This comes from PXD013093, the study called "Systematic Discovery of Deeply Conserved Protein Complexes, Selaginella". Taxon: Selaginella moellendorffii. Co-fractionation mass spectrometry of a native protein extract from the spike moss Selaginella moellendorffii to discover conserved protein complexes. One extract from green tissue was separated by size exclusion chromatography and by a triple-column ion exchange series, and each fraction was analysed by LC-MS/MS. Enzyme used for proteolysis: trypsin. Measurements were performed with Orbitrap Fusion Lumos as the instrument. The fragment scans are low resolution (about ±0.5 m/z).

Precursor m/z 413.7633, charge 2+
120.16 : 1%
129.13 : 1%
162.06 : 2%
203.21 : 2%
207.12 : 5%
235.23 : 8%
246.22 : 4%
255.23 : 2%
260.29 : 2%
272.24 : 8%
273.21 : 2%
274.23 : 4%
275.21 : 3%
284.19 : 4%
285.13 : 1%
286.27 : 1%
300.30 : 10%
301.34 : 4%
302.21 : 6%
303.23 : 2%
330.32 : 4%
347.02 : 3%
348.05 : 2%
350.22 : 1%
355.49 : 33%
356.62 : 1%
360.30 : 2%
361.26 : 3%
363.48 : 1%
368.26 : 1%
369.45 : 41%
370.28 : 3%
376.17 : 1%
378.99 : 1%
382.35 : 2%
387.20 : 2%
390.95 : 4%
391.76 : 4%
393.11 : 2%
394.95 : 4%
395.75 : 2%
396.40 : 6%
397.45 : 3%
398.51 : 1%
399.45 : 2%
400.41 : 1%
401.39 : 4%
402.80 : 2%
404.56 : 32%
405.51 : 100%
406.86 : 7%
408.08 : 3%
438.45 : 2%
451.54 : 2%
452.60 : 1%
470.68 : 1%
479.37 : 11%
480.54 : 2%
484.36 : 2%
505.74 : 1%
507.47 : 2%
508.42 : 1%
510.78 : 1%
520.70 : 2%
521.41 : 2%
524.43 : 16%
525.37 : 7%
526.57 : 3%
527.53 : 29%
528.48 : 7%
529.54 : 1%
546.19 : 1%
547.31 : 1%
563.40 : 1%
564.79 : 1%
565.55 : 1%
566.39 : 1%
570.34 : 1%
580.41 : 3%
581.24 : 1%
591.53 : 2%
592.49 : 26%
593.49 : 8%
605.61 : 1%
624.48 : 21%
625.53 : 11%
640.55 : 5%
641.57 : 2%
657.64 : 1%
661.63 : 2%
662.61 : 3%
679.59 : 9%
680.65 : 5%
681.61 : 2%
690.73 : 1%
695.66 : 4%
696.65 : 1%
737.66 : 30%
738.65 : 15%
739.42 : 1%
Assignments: 203.21 [y2 +IA] | 302.21 [y3 +V] | 399.45 [y4 +P] | 527.53 [y5 +K] | 640.55 [y6 +L] | 300.30 [b2 +WL] | 624.48 [b5 +KPV] | 737.66 [b6 +I] | 369.45 [b6^2] | 507.47 [b4-H2O] | 272.24 [a2] | 404.56 [p-H2O^2] | 528.48 [y5 isotope] | 625.53 [b5 isotope] | 641.57 [y6 isotope] | 738.65 [b6 isotope]
Putative peptide: WLKPVIA (98%)
Mods: none | Chemical formula: C42H67N9O8 | Theoretical neutral mass: 825.5113 Da | Mass error: +1.0 ppm | Cleavages seen: 6 of 6 | From protein: Dipeptidylpeptidase IV N-terminal domain-containing protein (SELMODRAFT_187603, D8TDW7)